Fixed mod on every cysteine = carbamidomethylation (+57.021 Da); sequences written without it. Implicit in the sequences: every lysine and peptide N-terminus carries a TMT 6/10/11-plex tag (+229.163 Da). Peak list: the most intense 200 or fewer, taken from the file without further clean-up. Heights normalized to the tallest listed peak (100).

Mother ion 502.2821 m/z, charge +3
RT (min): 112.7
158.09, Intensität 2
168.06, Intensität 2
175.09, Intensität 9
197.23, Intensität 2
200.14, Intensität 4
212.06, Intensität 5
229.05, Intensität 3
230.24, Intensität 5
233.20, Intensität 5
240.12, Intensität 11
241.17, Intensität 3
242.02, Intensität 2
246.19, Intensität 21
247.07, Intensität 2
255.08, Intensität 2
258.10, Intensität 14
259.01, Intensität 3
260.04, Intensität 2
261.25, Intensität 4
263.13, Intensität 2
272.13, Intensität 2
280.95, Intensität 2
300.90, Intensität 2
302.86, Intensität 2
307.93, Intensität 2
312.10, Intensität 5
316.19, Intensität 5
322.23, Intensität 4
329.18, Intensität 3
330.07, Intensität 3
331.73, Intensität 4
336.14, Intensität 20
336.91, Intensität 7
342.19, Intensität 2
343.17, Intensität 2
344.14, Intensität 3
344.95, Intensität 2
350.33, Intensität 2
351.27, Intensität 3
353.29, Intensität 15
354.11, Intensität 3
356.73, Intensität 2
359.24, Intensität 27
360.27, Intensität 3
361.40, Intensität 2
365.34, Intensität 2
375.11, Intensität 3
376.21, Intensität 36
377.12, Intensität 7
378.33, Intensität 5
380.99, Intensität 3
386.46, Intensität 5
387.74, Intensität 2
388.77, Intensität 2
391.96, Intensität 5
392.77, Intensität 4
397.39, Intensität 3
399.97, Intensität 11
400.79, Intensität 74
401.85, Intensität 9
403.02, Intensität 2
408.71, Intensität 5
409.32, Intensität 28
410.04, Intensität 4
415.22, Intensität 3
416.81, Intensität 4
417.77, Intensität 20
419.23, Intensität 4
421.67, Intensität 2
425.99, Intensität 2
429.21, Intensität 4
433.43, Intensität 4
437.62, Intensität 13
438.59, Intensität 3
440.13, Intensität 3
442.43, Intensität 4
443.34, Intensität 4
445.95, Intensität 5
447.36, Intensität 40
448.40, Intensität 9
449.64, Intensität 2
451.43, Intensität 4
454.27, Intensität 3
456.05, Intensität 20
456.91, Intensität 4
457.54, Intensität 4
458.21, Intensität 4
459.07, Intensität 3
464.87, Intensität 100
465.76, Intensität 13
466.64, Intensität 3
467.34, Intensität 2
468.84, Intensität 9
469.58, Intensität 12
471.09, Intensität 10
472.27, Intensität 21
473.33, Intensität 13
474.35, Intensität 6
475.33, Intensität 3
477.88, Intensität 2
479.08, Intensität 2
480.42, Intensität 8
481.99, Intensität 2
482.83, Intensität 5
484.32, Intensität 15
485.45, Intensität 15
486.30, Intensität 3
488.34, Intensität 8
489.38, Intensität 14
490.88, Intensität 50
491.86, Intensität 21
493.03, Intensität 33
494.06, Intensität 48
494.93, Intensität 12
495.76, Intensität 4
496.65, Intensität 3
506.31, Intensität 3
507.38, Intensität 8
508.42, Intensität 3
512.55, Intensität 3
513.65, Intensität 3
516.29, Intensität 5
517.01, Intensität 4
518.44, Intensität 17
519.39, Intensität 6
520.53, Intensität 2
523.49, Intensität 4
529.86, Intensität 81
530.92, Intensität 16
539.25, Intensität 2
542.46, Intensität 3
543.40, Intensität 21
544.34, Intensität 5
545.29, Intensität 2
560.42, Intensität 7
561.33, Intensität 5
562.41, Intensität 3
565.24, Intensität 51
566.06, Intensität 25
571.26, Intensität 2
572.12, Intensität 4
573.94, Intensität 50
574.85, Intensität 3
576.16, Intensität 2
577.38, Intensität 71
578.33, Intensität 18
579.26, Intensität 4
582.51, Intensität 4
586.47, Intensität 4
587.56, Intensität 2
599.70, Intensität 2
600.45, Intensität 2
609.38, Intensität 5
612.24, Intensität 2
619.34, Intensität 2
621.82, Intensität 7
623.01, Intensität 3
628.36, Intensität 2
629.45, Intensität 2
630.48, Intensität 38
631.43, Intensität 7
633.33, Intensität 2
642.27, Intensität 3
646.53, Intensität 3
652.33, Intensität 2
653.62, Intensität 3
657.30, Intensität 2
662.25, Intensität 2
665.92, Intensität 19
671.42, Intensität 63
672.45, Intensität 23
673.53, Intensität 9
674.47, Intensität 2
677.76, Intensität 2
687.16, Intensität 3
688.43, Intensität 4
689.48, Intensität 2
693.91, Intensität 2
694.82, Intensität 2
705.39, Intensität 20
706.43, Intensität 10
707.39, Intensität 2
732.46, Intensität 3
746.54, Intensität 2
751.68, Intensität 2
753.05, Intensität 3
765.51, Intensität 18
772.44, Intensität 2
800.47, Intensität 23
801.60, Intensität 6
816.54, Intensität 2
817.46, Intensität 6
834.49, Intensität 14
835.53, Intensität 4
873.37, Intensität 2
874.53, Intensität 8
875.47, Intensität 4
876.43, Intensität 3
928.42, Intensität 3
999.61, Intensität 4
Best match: LEAQEQAFLAR (99%)
PTMs: only the fixed ones; Calculated monoisotopic mass: 1503.8248 Da; Bonds covered: 9 of 10; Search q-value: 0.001; Species: Homo sapiens; Precursor neutral mass: 1503.824 Da
What each peak is:
175.09,y1
246.19,y2
359.24,y3
506.31,y4
577.38,y5
705.39,y6
353.29,y6^2+
834.49,y7
417.77,y7^2+
472.27,b2
543.40,b3
671.42,b4
800.47,b5
400.79,b5^2+
464.87,b6^2+
999.61,b7
573.94,b8^2+
630.48,b9^2+
665.92,b10^2+
360.27,y3 iso1
544.34,b3 iso1
578.33,y5 iso1
672.45,b4 iso1
706.43,y6 iso1
801.60,b5 iso1
835.53,y7 iso1

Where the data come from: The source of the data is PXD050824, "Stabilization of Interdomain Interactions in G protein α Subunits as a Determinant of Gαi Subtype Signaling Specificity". Taxon: Homo sapiens. Digested with trypsin. Tandem mass spectra were obtained on Orbitrap Fusion by means of CID fragmentation. MS2 resolution: low (0.5 m/z tolerance).